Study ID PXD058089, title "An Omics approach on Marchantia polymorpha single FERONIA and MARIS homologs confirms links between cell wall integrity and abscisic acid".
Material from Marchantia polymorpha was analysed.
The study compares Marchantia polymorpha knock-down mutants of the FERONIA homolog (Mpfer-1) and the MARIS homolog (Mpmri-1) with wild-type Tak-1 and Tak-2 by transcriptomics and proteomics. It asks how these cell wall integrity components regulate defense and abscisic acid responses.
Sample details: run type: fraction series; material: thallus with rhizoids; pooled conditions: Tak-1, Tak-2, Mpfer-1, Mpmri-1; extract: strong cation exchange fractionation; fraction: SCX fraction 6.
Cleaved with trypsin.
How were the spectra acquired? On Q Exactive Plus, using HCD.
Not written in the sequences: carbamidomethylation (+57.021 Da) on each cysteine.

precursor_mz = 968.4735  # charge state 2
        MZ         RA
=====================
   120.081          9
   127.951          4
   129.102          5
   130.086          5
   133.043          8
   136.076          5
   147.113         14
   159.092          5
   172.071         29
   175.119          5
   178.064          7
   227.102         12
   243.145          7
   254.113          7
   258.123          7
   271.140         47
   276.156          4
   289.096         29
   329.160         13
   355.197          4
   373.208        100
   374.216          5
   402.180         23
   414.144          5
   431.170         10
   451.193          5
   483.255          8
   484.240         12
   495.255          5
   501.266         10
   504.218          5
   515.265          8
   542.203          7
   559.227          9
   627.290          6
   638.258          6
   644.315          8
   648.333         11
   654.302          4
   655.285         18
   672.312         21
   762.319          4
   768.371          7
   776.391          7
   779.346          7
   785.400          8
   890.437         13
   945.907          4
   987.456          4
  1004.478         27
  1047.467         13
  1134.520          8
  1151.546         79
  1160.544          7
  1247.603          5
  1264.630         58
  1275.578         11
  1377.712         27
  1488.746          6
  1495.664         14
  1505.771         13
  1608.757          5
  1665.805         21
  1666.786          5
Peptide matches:
#1 NGVCQLIFNNQFQPEK, 99%
Modifications: only the fixed ones
Intensity explained: 84%
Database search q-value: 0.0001
Order not fixed by the main ion series: N1-G2
Assignments: imm. F 120.081 | y1-H2O 129.102 | y1-NH3 130.086 | imm. C(cam) 133.043 | y1 147.113 | b2 172.071 | PE internal 227.102 | a3 243.145 | b3-NH3 254.113 | b3 271.140 | y2 276.156 | CQ internal 289.096 | y3-H2O 355.197 | y3 373.208 | CQL internal 402.180 | b4-NH3 414.144 | b4 431.170 | y4-H2O 483.255 | y4-NH3 484.240 | y4 501.266 | FNNQ internal 504.218 | CQLI internal 515.265 | b5-NH3 542.203 | b5 559.227 | a6 644.315 | y5 648.333 | b6-H2O 654.302 | b6-NH3 655.285 | b6 672.312 | b7-NH3 768.371 | y6 776.391 | b7 785.400 | y7 890.437 | y8-NH3 987.456 | y8 1004.478 | y9-NH3 1134.520 | y9 1151.546 | b10 1160.544 | y10-NH3 1247.603 | y10 1264.630 | y11 1377.712 | y12-NH3 1488.746 | y12 1505.771 | y13 1665.805
Probably mixed in: WAALGYDISDDQQDIAR, charge 2, m/z 968.96; its peaks: y1 175.119 | b2 258.123 | b3 329.160 | y9 1047.467 | y11 1275.578 | y13 1495.664 | y14 1608.757